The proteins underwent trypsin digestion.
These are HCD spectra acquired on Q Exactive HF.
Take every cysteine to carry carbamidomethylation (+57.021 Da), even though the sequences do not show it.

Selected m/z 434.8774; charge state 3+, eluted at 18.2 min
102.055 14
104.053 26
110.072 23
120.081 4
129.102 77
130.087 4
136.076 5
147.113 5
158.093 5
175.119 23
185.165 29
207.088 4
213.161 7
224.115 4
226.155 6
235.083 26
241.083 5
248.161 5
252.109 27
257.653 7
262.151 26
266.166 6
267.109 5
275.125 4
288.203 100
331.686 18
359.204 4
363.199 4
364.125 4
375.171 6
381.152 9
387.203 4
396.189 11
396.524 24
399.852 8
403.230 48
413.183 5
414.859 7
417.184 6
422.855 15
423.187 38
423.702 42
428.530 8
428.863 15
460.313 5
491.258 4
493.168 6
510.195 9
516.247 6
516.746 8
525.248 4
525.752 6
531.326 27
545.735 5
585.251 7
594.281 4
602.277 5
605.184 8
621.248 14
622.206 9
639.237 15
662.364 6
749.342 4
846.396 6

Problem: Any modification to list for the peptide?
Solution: No, none to report.

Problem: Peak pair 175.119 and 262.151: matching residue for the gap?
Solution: Spacing 87.032 -> serine (S), residue mass 87.032.

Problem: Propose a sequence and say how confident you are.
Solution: VIEDPKDEDSR
Posterior probability: 0.99

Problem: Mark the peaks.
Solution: 175.119 y1 | 262.151 y2 | 621.248 y5 | 749.342 y6 | 375.171 y6(2+) | 846.396 y7 | 423.702 y7(2+) | 545.735 y9(2+) | 602.277 y10(2+) | 213.161 b2 | 158.093 y1-17 | 185.165 a2 | 102.055 imm(E)
Looks chimeric with: NHEEEMKDLR (3+, m/z 434.20): 252.109 b2 | 288.203 y2 | 381.152 b3 | 403.230 y3 | 510.195 b4 | 531.326 y4 | 639.237 b5 | 662.364 y5